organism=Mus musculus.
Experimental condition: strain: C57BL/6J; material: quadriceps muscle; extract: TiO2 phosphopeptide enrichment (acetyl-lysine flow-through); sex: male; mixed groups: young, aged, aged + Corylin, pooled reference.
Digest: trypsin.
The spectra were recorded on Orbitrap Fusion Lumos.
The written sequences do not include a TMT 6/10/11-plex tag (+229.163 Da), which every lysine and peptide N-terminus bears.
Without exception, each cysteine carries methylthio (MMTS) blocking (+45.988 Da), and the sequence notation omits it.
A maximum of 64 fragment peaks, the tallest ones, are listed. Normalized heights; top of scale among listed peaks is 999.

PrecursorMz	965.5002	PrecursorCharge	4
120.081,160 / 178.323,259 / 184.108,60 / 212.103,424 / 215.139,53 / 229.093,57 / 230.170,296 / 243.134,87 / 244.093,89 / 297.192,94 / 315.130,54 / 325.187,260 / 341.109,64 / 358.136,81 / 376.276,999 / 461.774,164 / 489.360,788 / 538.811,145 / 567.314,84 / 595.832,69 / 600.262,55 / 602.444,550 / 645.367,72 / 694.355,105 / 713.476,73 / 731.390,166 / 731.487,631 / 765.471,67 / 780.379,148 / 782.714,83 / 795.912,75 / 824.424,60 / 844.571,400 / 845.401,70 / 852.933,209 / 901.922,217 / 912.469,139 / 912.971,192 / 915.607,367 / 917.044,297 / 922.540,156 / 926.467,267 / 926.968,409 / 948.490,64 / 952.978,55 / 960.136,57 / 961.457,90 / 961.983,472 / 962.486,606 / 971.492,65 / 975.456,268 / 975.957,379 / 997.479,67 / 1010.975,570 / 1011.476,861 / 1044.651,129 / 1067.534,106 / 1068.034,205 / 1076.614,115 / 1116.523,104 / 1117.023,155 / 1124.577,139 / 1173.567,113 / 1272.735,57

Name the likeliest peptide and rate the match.
YGKDAT(ph)NVGDEGGFAPNILENNEALELLK
Probability correct: 0.99

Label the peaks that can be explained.
- 376.276: y1
- 489.360: y2
- 602.444: y3
- 731.487: y4
- 844.571: y5
- 915.607: y6
- 1044.651: y7
- 1272.735: y9
- 922.540: b4
- 461.774: b4++
- 694.355: b8++
- 780.379: b10++
- 901.922: b13++
- 975.456: b14++
- 1010.975: b15++
- 1116.523: b17++
- 713.476: y4-H2O
- 1076.614: b6-H3PO4
- 538.811: b6-H3PO4++
- 595.832: b7-H3PO4++
- 645.367: b8-H3PO4++
- 731.390: b10-H3PO4++
- 795.912: b11-H3PO4++
- 824.424: b12-H3PO4++
- 852.933: b13-H3PO4++
- 926.467: b14-H3PO4++
- 961.983: b15-H3PO4++
- 1067.534: b17-H3PO4++
- 184.108: int(PN-CO)
- 212.103: int(PN)
- 215.139: int(LE-CO)
- 229.093: int(NN)
- 243.134: int(LE)
- 244.093: int(EN)
- 315.130: int(NEA)
- 325.187: int(PNI)
- 358.136: int(ENN)
- 567.314: int(PNILE)
- 120.081: immonium F
- 230.170: intact tag
- 926.968: b14-H3PO4++ 13C
- 962.486: b15-H3PO4++ 13C
- 975.957: b14++ 13C
- 1011.476: b15++ 13C
- 1068.034: b17-H3PO4++ 13C
- 1117.023: b17++ 13C

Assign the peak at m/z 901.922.
Ion: b13++. m/z: 901.922. Corresponds to the first 13 residues (YGKDATNVGDEGG), charge 2+.

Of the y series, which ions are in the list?
y1, y2, y3, y4, y5, y6, y7 and y9.

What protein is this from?
Beta-enolase (Eno3, P21550), residues 200 to 228.